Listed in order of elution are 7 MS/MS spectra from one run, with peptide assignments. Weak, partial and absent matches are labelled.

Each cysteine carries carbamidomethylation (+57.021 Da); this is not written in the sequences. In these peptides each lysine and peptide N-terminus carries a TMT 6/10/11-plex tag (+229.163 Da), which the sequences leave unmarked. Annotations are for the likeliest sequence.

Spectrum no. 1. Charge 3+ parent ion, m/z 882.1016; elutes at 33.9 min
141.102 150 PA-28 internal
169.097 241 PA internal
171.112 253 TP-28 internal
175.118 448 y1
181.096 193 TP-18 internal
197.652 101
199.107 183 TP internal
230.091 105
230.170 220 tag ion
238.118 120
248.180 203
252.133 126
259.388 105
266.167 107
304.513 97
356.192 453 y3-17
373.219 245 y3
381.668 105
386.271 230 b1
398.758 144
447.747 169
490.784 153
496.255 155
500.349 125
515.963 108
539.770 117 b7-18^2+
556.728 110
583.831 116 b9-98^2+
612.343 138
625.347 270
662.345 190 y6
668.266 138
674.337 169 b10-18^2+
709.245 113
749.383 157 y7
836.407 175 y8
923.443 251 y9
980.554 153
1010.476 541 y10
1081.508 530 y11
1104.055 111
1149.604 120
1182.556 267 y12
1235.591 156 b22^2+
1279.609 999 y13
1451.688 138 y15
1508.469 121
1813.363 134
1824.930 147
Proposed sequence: RRSNVSS[Phospho]PATPTASSSSSTTPTR - toss-up or RRSNVS[Phospho]SPATPTASSSSSTTPTR - long shot or RRS[Phospho]NVSSPATPTASSSSSTTPTR - long shot
The peaks do not settle the modification site.

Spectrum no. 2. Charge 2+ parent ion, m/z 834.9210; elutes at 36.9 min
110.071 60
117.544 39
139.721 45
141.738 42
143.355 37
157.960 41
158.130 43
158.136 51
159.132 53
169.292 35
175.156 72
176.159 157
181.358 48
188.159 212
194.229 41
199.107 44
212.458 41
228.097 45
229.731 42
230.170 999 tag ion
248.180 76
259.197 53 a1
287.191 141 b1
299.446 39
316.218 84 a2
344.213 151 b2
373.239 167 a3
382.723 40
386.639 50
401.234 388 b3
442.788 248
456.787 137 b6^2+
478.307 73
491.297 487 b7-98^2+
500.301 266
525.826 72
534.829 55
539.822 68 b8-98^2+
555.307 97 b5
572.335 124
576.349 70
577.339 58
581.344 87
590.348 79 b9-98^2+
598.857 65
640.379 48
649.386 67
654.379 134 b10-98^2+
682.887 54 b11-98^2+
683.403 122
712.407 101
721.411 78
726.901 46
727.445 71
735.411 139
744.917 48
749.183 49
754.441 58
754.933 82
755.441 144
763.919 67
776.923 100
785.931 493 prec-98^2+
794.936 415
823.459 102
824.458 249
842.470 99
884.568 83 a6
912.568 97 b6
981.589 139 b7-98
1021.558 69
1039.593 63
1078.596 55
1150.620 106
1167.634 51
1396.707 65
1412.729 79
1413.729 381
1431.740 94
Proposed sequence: GGGPGKS[Phospho]PTQGST - very likely

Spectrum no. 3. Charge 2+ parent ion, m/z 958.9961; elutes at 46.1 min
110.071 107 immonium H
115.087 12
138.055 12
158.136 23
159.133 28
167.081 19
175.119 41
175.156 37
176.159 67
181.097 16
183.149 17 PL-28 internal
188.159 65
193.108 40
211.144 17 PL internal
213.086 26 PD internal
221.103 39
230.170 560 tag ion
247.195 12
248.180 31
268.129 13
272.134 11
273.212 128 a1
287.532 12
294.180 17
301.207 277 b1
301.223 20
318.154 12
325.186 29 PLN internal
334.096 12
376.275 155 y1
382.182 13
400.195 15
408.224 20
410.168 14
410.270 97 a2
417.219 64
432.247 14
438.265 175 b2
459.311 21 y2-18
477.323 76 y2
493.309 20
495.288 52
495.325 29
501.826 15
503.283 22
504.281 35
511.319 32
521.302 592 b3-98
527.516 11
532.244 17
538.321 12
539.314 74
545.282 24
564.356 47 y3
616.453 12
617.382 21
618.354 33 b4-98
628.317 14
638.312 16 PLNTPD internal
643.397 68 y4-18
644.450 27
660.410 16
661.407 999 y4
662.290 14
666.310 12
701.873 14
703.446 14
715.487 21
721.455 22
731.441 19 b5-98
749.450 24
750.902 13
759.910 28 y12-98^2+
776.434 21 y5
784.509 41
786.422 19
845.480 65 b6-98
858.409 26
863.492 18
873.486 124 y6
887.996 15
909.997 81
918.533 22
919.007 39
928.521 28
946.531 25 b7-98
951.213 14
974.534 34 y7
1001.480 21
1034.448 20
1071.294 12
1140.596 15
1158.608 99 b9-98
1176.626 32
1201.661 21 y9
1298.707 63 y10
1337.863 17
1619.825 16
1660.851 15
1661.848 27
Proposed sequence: AHT[Phospho]PLNTPDPSTK - near certain

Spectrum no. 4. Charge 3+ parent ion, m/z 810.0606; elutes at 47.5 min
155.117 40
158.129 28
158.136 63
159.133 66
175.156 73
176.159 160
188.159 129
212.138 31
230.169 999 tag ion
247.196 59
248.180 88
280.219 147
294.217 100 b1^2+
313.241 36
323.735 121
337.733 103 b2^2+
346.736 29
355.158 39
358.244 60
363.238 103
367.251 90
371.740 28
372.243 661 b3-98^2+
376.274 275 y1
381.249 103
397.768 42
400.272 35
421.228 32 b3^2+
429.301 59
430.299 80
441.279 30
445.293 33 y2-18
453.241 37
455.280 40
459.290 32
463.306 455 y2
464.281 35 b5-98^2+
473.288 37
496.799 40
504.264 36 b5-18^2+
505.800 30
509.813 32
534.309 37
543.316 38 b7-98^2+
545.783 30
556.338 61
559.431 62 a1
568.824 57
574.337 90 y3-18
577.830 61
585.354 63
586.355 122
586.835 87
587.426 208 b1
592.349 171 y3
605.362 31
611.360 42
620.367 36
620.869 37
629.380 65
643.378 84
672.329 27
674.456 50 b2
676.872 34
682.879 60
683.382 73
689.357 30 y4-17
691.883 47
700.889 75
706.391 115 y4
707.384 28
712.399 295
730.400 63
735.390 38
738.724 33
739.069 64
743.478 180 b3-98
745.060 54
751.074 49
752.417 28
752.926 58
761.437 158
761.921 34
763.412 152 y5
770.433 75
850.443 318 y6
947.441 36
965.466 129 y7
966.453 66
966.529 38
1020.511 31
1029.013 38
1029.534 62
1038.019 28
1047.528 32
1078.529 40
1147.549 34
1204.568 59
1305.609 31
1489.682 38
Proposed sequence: KSS[Phospho]PSTGS[Phospho]LDSGNESK - toss-up or KSS[Phospho]PSTGSLDS[Phospho]GNESK - long shot or KSS[Phospho]PS[Phospho]TGSLDSGNESK - long shot or KSS[Phospho]PST[Phospho]GSLDSGNESK - long shot
The peaks do not settle the modification site.

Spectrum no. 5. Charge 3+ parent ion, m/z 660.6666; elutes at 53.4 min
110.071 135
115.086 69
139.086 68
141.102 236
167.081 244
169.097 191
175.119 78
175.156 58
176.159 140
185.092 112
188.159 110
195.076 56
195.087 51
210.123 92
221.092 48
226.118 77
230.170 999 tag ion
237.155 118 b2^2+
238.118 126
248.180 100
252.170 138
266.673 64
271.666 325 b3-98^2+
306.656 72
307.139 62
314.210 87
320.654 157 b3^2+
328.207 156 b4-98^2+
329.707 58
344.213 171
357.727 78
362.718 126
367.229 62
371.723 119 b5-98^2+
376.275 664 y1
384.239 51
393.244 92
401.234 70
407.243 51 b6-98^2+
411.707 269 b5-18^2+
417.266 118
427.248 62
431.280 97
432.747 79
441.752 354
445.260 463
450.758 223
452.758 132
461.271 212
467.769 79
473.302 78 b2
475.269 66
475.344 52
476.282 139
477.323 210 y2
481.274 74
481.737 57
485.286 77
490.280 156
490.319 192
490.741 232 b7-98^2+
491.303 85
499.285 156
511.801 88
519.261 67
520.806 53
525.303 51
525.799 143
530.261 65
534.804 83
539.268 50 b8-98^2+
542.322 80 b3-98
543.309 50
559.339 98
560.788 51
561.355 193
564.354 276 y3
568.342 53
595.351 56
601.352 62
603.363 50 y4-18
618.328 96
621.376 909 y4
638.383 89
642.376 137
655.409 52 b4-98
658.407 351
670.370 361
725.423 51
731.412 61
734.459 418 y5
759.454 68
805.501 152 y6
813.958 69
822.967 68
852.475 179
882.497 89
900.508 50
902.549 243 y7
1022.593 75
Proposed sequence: SRS[Phospho]LSAS[Phospho]PALGSTK - likely or SRS[Phospho]LS[Phospho]ASPALGSTK - long shot
The peaks do not settle the modification site.

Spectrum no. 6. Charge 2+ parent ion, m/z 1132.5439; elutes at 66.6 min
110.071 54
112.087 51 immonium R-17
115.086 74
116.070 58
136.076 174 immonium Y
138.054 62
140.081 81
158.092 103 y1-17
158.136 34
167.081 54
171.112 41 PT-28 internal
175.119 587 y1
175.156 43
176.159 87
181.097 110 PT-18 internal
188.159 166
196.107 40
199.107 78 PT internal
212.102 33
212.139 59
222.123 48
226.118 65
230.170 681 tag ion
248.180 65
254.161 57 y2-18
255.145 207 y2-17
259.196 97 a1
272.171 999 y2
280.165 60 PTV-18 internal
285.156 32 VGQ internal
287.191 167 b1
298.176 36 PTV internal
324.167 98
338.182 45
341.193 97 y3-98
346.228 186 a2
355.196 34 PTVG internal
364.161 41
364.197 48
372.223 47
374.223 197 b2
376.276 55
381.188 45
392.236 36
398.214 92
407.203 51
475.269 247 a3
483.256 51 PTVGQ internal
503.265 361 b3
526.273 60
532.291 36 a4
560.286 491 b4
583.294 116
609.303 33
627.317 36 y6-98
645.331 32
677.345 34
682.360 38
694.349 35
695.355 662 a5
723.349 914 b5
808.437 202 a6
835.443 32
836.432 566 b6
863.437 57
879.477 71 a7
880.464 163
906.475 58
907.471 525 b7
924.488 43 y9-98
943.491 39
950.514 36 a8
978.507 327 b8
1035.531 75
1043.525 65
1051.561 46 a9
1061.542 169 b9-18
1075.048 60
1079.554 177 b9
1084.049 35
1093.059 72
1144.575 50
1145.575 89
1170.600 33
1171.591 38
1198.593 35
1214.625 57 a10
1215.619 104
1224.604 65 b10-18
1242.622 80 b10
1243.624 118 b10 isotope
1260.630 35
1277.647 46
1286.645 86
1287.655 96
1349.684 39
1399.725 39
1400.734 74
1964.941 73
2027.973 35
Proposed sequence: GSEGYLAATYPTVGQTS[Phospho]PR - very likely or GSEGYLAATYPT[Phospho]VGQTSPR - long shot
The peaks do not settle the modification site.

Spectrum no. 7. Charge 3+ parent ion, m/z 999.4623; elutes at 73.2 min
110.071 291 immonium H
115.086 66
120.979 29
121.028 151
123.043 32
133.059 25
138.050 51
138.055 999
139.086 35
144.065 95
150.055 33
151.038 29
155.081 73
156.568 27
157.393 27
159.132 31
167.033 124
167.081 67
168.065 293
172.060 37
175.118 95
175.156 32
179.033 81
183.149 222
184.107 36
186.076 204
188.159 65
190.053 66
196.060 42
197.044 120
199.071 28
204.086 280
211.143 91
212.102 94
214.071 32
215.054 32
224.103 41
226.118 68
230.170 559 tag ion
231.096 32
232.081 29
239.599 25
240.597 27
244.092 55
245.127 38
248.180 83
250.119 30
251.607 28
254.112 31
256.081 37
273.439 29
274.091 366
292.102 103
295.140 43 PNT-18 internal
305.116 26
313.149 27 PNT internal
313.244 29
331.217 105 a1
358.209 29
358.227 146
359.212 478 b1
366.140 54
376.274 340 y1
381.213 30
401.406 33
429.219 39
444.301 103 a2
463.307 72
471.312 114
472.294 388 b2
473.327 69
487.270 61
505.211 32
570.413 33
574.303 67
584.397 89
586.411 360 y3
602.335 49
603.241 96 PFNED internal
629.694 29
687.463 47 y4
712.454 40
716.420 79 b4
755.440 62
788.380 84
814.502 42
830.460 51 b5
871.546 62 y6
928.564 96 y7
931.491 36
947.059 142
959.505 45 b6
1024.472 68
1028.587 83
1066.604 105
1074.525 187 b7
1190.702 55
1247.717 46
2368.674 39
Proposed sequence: EIPFNEDPNPNTHS[Phospho]S[Phospho]GPSTPLK - toss-up or EIPFNEDPNPNT[Phospho]HS[Phospho]SGPSTPLK - long shot or EIPFNEDPNPNT[Phospho]HSS[Phospho]GPSTPLK - long shot
The peaks do not settle the modification site.

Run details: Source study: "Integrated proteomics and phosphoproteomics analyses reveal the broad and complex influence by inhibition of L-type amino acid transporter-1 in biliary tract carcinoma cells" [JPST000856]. Biological source: Homo sapiens. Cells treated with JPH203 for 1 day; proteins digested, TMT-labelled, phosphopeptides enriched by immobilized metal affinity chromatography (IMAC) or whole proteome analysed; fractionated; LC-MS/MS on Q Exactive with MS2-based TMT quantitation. Experimental condition: strain: KKU-100; material: biliary tract cancer cells; extract: IMAC phosphopeptide enrichment. Peptides were produced with trypsin as the protease. Mass spectrometer used: Q Exactive.